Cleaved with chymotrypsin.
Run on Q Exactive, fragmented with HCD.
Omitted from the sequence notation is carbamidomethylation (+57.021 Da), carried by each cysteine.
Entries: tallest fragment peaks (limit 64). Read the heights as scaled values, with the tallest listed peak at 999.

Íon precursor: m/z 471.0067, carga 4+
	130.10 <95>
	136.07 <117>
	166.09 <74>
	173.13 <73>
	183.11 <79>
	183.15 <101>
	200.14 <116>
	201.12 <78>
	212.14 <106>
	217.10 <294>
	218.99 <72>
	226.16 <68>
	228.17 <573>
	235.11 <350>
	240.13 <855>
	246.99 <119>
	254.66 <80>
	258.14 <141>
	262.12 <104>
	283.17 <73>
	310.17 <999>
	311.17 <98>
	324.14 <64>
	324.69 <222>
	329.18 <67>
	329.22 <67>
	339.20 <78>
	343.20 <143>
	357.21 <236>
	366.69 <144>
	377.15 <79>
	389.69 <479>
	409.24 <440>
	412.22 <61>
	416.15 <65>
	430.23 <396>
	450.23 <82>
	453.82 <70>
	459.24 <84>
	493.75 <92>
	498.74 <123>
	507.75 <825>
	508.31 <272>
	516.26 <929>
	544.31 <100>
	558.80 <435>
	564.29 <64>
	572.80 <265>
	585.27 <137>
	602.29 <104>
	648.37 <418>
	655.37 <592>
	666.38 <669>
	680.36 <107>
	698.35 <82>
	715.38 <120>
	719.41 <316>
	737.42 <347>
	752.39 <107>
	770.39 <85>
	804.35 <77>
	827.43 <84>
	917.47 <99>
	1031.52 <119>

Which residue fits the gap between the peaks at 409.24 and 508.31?
The match is valine (V): gap 99.07, residue mass 99.07.

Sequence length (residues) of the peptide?
Number of residues: 17.

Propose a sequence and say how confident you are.
KVDSPKN[Deamidated]FNIAGTVVKY
Match confidence: 0.85
Other possibilities: KVDSPKNFN[Deamidated]IAGTVVKY [0.10]
Too few site-determining ions to place the modification firmly.

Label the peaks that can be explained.
  136.07 imm Y
  183.11 internal TV-18
  201.12 internal TV
  226.16 internal PK
  228.17 b(2)
  240.13 internal GTV-18
  254.66 y(4)^2
  258.14 internal GTV
  262.12 internal FN
  310.17 y(2)
  324.69 y(6)-18^2
  329.18 internal AGTV
  343.20 b(3)
  357.21 internal GTVV
  409.24 y(3)
  412.22 b(4)-18
  430.23 b(4)
  450.23 b(8)-18^2
  459.24 b(8)^2
  507.75 b(9)-17^2
  508.31 y(4)
  516.26 b(9)^2
  564.29 b(10)-17^2
  572.80 b(10)^2
  602.29 internal PKN[Deamidated]FN
  648.37 y(6)-18
  655.37 b(6)
  666.38 y(6)
  715.38 internal PKN[Deamidated]FNI
  719.41 y(7)-18
  737.42 y(7)
  752.39 b(7)-18
  917.47 b(8)

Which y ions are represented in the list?
y2, y3, y4, y6 and y7.

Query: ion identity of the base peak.
mz=310.17; ion=y(2); description=the last 2 residues (KY), charge 1+

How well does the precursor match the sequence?
The computed m/z is 471.0084; the error is therefore -3.5 ppm.